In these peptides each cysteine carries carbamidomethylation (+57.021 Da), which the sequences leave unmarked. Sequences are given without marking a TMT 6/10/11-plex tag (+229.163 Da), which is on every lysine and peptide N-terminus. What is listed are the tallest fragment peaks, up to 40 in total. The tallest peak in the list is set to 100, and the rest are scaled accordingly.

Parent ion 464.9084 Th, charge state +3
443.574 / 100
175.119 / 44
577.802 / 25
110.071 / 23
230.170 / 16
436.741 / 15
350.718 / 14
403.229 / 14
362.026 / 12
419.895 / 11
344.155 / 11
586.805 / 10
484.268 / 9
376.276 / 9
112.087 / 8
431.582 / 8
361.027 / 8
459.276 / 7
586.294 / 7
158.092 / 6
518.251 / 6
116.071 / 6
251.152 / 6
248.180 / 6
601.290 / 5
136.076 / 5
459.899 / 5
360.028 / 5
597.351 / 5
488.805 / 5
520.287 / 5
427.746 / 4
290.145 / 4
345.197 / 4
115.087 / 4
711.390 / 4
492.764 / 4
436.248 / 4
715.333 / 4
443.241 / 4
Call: DRLNM[+15.9949]DLDR (near certain)
Modifications: oxidation on M5; Calculated mass: 1391.7030 Da; Mass error: +0.3 ppm; Bonds covered: 6 of 8; Taxon: Gallus gallus; Stretches of unproven order: L3-M5
Marked peaks: 112.087 is Imm-R-NH3; 158.092 is y1-NH3; 175.119 is y1; 230.170 is tag ion; 251.152 is b2 2+; 290.145 is y2; 345.197 is b1; 403.229 is y3; 443.574 is precursor-CH4SO 3+; 484.268 is b2-NH3; 518.251 is y4; 597.351 is b3-NH3; 601.290 is b8-NH3 2+; 715.333 is y6-CH4SO

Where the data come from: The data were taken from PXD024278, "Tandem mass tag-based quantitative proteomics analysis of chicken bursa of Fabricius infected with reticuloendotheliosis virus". The sample was taken from Gallus gallus. The sample: strain: specific-pathogen-free chicken; material: bursa of Fabricius; fraction: 5. Proteins were subjected to digestion with trypsin. Instrument used: Q Exactive Plus. Fragmentation used: HCD.